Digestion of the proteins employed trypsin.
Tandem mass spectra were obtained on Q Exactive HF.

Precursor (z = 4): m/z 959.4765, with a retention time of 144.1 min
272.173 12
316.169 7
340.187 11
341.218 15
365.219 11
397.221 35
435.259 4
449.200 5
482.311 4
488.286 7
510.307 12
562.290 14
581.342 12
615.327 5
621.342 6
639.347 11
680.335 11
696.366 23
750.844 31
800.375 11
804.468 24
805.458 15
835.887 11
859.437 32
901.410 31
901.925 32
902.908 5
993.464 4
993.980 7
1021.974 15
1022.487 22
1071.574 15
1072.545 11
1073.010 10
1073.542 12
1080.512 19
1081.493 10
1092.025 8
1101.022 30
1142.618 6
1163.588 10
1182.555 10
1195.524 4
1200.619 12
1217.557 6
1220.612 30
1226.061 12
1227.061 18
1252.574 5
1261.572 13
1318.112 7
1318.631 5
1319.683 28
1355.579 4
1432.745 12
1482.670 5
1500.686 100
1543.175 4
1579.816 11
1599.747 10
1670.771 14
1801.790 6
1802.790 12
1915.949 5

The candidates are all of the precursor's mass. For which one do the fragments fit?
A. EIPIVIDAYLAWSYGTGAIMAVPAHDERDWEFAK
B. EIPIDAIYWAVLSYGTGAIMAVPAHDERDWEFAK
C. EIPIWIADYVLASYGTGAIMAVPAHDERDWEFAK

C - EIPIWIADYVLASYGTGAIMAVPAHDERDWEFAK. Matched b and y ions per candidate: 17 for A, 18 for B and 21 for C.

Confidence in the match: firm
Peak identities: 365.219 y3, 680.335 y5, 1080.512 y8, 1195.524 y9, 1500.686 y12, 750.844 y12++, 1599.747 y13, 800.375 y13++, 1670.771 y14, 835.887 y14++, 1801.790 y15, 901.410 y15++, 993.464 y17++, 1021.974 y18++, 1101.022 y20++, 1182.555 y21++, 1226.061 y22++, 1261.572 y23++, 1318.112 y24++, 340.187 b3, 639.347 b5, 1200.619 b10, 1482.670 y12-H2O, 1092.025 y20-H2O++, 1217.557 y22-NH3++, 1252.574 y23-H2O++, 435.259 b4-H2O, 621.342 b5-H2O, 805.458 b7-H2O, 316.169 internal AIM, 397.221 internal PIW, 449.200 internal ADYV, 510.307 internal IPIW, 581.342 internal PIWIA, 696.366 internal PIWIAD, 1802.790 y15 isotope